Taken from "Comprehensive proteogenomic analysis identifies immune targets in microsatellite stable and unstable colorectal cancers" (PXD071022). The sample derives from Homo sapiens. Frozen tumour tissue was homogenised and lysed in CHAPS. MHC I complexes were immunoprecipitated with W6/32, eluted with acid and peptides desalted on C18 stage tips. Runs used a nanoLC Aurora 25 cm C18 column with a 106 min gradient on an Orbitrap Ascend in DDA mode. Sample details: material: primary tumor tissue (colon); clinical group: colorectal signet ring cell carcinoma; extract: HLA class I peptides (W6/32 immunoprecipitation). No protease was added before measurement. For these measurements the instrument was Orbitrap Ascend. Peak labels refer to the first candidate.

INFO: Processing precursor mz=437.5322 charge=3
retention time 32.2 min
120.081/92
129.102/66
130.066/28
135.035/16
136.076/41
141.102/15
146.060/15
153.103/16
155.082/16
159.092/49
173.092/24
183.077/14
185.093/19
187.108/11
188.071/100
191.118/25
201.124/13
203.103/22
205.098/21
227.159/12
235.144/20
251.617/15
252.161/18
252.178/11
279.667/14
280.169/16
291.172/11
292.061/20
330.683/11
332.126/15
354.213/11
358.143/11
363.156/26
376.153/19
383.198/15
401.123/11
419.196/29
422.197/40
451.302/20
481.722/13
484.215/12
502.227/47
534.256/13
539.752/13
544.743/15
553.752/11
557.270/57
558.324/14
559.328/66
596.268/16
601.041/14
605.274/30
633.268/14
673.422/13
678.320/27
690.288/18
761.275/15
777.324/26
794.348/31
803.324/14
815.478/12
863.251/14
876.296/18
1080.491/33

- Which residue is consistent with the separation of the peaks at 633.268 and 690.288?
  Observed 57.020, residue mass 57.021, matched to glycine (G).

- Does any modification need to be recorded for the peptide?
  No, there is none to report.

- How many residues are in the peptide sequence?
  Residues: 12.

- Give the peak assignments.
  205.098 y1, 678.320 y7, 1080.491 y10, 605.274 y11^2, 502.227 b4, 251.617 b4^2, 633.268 b5, 690.288 b6, 777.324 b7, 481.722 b9^2, 553.752 b11^2, 596.268 y11-H2O^2, 484.215 b4-H2O, 544.743 b11-H2O^2, 203.103 a2, 159.092 imm(W)

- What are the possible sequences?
  1. TERDMGSKGGSW (firm)

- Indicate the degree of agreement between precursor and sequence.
  Error in ppm: +2.0 (calculated m/z 437.5313).

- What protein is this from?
  PWWP domain-containing DNA repair factor 3A (PWWP3A, Q2TAK8), residues 239 to 250.

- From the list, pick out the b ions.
  b4, b5, b6, b7, b9 and b11.

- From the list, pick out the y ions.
  y1, y7, y10 and y11.